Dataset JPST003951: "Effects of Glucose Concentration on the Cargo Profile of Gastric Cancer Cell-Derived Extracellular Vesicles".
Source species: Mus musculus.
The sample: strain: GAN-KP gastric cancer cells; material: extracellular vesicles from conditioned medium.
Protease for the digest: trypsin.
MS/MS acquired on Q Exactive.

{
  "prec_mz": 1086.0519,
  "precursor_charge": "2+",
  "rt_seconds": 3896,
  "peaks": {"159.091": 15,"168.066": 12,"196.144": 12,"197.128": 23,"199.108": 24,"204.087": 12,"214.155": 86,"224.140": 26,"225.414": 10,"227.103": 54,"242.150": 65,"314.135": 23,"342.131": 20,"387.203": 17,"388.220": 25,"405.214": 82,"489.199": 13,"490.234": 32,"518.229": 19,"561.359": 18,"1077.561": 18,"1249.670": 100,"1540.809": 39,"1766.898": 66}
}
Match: QLYPESGFPEDFSILTTVK
Probability correct: 90%
Calculated monoisotopic mass: 2170.0834 Da
Bond coverage: 5 of 18
Source protein: Collagen alpha-1(V) chain (Col5a1, O88207)
Residues: 89-107
Protein's organism: Mus musculus
Residues the ladder does not order: Q1-L2, P4-E5, S6-F8, P9-I14, L15-K19
Fragment matches: [(199.108, "PE-CO internal"), (214.155, "a2"), (224.140, "b2-H2O"), (227.103, "PE internal"), (242.150, "b2"), (314.135, "PES internal"), (342.131, "PED internal"), (387.203, "b3-H2O"), (405.214, "b3"), (489.199, "FPED internal"), (518.229, "PESGF internal"), (561.359, "y5"), (1249.670, "y11"), (1540.809, "y14"), (1766.898, "y16")]